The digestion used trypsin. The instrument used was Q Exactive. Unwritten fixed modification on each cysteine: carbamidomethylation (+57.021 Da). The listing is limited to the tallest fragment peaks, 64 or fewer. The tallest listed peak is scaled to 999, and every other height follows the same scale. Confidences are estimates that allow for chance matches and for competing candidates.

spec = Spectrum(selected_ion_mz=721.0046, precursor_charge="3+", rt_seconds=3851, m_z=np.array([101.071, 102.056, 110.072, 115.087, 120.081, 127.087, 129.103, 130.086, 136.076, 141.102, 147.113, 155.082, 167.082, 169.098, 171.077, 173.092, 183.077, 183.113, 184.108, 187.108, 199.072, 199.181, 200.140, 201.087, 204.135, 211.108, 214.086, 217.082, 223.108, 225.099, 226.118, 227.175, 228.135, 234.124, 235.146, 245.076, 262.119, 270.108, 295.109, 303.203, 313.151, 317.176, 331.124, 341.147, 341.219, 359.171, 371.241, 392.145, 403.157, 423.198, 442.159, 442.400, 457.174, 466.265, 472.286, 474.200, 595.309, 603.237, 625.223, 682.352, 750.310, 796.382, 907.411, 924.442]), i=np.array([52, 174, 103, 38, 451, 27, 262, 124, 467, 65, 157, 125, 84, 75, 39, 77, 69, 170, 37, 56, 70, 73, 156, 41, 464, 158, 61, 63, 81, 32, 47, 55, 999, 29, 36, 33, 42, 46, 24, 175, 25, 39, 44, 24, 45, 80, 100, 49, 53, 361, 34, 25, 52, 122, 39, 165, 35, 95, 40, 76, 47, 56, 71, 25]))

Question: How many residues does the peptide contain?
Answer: The peptide is 18 residues long.

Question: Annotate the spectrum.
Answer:
- 228.135: b2
- 136.076: Imm-Y
- 204.135: y2
- 120.081: Imm-F
- 129.103: y1-H2O
- 303.203: y3
- 102.056: Imm-E
- 474.200: PNFD internal
- 211.108: b2-NH3
- 147.113: y1
- 200.140: a2
- 130.086: y1-NH3
- 466.265: y4
- 603.237: PNFDE internal
- 359.171: PNF internal
- 907.411: y8-NH3
- 199.072: SE-H2O internal
- 217.082: SE internal
- 796.382: y7
- 187.108: y2-NH3
- 101.071: Imm-Q
- 392.145: FDE internal
- 750.310: PNFDEF internal
- 341.219: b3
- 331.124: NSE internal
- 262.119: NF internal
- 595.309: y5
- 245.076: DE internal
- 234.124: NF-CO internal
- 924.442: y8
- 295.109: FM[+15.9949] internal

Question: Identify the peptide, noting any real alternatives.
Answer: INIPNFDEFM[+15.9949]QNSEYVGK (almost certain)

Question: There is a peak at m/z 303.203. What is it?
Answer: m/z 303.203 is labelled y3, which refers to the last 3 residues (VGK), charge 1+.

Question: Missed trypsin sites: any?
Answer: None present.

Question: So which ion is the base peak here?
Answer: You are looking at b2 at m/z 228.135, which corresponds to the first 2 residues (IN), charge 1+.

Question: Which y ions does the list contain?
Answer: y1, y2, y3, y4, y5, y7 and y8.